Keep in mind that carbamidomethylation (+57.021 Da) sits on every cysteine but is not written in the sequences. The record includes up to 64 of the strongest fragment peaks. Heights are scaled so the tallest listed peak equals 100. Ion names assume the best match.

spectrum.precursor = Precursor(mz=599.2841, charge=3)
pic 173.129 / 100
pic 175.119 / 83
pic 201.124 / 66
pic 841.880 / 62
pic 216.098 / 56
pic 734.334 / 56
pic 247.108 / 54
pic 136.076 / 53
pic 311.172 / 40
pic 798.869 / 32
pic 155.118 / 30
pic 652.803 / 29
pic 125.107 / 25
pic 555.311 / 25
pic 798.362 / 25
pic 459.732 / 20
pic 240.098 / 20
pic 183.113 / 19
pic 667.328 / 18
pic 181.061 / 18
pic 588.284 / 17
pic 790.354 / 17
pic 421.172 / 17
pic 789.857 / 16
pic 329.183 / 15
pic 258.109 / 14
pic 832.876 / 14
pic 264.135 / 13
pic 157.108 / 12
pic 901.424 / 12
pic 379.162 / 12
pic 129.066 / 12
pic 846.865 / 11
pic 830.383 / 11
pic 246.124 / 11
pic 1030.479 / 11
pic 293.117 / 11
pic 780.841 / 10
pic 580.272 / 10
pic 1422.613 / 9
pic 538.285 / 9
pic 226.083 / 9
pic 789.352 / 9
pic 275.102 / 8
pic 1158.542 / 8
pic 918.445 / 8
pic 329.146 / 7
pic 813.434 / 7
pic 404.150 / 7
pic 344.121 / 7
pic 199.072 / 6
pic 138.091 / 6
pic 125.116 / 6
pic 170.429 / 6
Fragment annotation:
173.129,a2
175.119,y1
201.124,b2
841.880,y13++
216.098,internal SQ
734.334,y11++
136.076,imm(Y)
311.172,b3-H2O
798.869,y12++ 13C
652.803,y10++
555.311,y4
798.362,y12++
459.732,y7++
240.098,internal EQ-H2O
183.113,b2-H2O
667.328,y5-NH3
588.284,y9++
790.354,y12-NH3++ 13C
421.172,internal QYE
789.857,y12-NH3++
329.183,b3
258.109,internal EQ
832.876,y13-H2O++
157.108,y1-H2O
901.424,y7-NH3
379.162,internal SQY
830.383,y6-NH3
1030.479,y8-NH3
538.285,y4-NH3
789.352,y12-H2O++
1158.542,y9-NH3
918.445,y7
329.146,internal QEA
What it could be: {"LSQYEQEAYESHRR": "very high"}
Formula: C76H114N24O27
Theoretical neutral mass: 1794.8285 Da
Error: +1.1 ppm
Bond coverage: 8 of 13
Protein: Ubiquitin-like domain-containing protein (LtaPh_2522800, A0A640KJV3)
Organism: Leishmania tarentolae
Observed mass: 1794.830 Da
Order taken from the database: Q6-E7, A8-E10, S11-R13

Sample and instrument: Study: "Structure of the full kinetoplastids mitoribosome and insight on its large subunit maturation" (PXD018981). Species listed for the study: Leishmania tarentolae and Trypanosoma cruzi cruzi. The digesting enzyme was trypsin. MS instrument: Q Exactive.